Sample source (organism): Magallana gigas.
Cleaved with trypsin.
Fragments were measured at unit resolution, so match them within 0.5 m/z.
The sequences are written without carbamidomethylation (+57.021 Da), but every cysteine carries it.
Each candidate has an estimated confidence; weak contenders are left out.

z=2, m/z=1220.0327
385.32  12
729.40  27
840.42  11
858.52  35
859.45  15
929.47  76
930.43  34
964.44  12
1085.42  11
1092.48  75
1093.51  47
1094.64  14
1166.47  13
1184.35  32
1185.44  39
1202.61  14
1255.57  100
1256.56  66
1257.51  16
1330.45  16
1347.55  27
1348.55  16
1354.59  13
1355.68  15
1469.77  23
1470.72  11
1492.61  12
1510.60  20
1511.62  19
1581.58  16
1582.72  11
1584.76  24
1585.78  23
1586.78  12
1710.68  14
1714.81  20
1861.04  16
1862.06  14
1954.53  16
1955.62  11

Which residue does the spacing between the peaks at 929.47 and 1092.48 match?
The residue matching the gap of 163.01 is tyrosine (Y), residue mass 163.06.

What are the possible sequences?
AYSQEFEDDVYYAENETPLR
Confidence: very high, 99%
Runners-up: none in contention

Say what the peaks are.
m/z 385.32: y3
m/z 729.40: y6
m/z 840.42: y7-H2O
m/z 858.52: y7
m/z 859.45: y7 isotope
m/z 929.47: y8
m/z 930.43: y8 isotope
m/z 1085.42: b9
m/z 1092.48: y9
m/z 1093.51: y9 isotope
m/z 1166.47: b10-H2O
m/z 1184.35: b10 or y19^2+
m/z 1255.57: y10
m/z 1256.56: y10 isotope
m/z 1330.45: b11-NH3
m/z 1347.55: b11
m/z 1348.55: b11 isotope
m/z 1354.59: y11
m/z 1469.77: y12
m/z 1470.72: y12 isotope
m/z 1492.61: b12-H2O
m/z 1510.60: b12
m/z 1511.62: b12 isotope
m/z 1581.58: b13
m/z 1582.72: b13 isotope
m/z 1584.76: y13
m/z 1585.78: y13 isotope
m/z 1710.68: b14

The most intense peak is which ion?
The signal at m/z 1255.57 is annotated y10: the last 10 residues (YYAENETPLR), charge 1+.

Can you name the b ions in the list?
b9, b11, b12, b13 and b14.

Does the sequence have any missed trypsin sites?
No, none.

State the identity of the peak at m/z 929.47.
For m/z 929.47, the assignment is y8: the last 8 residues (AENETPLR), charge 1+.